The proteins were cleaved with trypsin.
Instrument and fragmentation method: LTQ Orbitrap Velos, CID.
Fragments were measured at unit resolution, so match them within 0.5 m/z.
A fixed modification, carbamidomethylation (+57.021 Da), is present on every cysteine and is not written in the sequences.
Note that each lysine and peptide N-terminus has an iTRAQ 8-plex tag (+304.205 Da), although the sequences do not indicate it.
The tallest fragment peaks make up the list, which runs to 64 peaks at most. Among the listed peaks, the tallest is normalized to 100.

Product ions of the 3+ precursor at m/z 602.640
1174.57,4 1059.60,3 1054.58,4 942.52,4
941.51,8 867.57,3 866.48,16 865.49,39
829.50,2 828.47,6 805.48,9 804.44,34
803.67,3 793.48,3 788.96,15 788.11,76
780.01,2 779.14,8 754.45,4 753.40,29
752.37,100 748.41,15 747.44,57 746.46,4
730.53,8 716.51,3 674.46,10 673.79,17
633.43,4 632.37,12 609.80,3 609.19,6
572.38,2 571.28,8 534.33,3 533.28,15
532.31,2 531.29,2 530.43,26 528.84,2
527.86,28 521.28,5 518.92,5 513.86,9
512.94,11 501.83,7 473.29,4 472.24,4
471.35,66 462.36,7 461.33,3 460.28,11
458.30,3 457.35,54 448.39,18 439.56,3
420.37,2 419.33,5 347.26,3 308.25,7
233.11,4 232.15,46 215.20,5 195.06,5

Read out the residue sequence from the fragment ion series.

Precursor record: m/z 602.640 | charge 3+ | neutral mass 1804.898 Da.

Reading the y ions from the C-terminus, with water plus a proton (19.018) as the start:
y2 232.15: +213.13 = a gap that fits G + R, or N + V (order open)
y3 347.26: +115.11 = D
y4 460.28: +113.02 = L/I
y6 752.37: +292.09 = a gap that fits E + Y (order open)
y7 865.49: +113.12 = L/I
y9 1059.60: +194.11 = a gap that fits G + H, or P + P (order open)
y10 1174.57: +114.97 = D
From the last y ion to the intact peptide (MH+): 631.34 = an unassigned stretch

Series: b; read from: N-terminus; start: a proton (1.007):
b1 419.33: +418.32 = N with the terminal +304.21
b2 533.28: +113.95 = N
b3 632.37: +99.09 = V
b4 747.44: +115.07 = D
b5 804.44: +57.00 = G
b6 941.51: +137.07 = H
b7 1054.58: +113.07 = L/I

These steps get as far as NNVDGHL{292.09}LD{213.13}, leaving the gaps open. Mass does not tell L from I, so L stands for either.

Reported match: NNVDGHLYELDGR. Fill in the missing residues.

YE accounts for the 292.09 gap (calc. 292.106).
GR accounts for the 213.13 gap (calc. 213.123).
Calculated mass 1804.901 Da; observed 1804.898 Da.

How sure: confident, 99%
Fragment matches:
215.20  y(2)-NH3
232.15  y(2)
347.26  y(3)
419.33  b(1)
460.28  y(4)
461.33  y(4) iso1
471.35  b(6)^2
501.83  y(8)^2
527.86  b(7)^2
530.43  y(9)^2
533.28  b(2)
534.33  b(2) iso1
571.28  y(5)-H2O
632.37  b(3)
633.43  b(3) iso1
673.79  b(9)^2
730.53  b(10)^2
747.44  b(4)
748.41  b(4) iso1
752.37  y(6)
753.40  y(6) iso1
788.11  b(11)^2
804.44  b(5)
805.48  b(5) iso1
865.49  y(7)
866.48  y(7) iso1
941.51  b(6)
942.52  b(6) iso1
1054.58  b(7)
1059.60  y(9)
1174.57  y(10)